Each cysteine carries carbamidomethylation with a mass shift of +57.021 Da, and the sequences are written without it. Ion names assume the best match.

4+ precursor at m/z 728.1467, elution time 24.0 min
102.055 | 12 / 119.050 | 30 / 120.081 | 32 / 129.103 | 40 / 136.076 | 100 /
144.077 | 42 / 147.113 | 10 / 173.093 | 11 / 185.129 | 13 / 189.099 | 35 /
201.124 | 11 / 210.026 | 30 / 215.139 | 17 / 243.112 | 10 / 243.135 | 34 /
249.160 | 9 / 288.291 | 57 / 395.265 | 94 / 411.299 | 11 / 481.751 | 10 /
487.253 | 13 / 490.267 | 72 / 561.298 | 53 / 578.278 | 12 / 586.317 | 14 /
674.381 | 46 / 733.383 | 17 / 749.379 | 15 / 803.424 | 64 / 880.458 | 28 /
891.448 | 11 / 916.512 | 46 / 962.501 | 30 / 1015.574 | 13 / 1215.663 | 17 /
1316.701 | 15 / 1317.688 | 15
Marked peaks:
147.113: y1
490.267: y5
561.298: y6
674.381: y7
803.424: y8
916.512: y9
1015.574: y10
1215.663: y12
1316.701: y13
487.253: b6
586.317: b7
749.379: b8
891.448: b10
962.501: b11
1317.688: b14
129.103: a2
173.093: internal-TA
185.129: internal-AI
215.139: internal-LT
243.135: internal-LE
102.055: immonium E
136.076: immonium Y
Top candidate: VGSTAAVYAAAILEYLTAEVLELAGNATK
Estimated confidence: very strong
Mods: none
Chemical formula: C131H213N31O43
Monoisotopic mass: 2908.5434 Da
Matched intensity: 61%
Bond coverage: 15 of 28
Protein's organism: Plasmodium falciparum
Neutral mass: 2908.558 Da

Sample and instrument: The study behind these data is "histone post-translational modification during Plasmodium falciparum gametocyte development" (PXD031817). The sample was obtained from Plasmodium falciparum 3D7. The study characterizes histone post-translational modifications in Plasmodium falciparum gametocytes across development. Histones were extracted from early (day 4, stage II), middle (day 8, stage III-IV) and late (day 12, stage V) gametocytes and analysed by mass spectrometry. Saponin-released gametocytes lysed in Triton buffer; histones acid-extracted (0.25 M HCl), TCA-precipitated, separated by SDS-PAGE, three gel slices digested with trypsin, chymotrypsin or elastase; NanoAcquity nanoLC coupled to Q Exactive Plus Orbitrap MS/MS. Recorded for this sample: strain: 3D7; material: gametocytes; extract: acid-extracted histones, in-gel digest. The proteins were cleaved with trypsin. Instrument: Q Exactive Plus.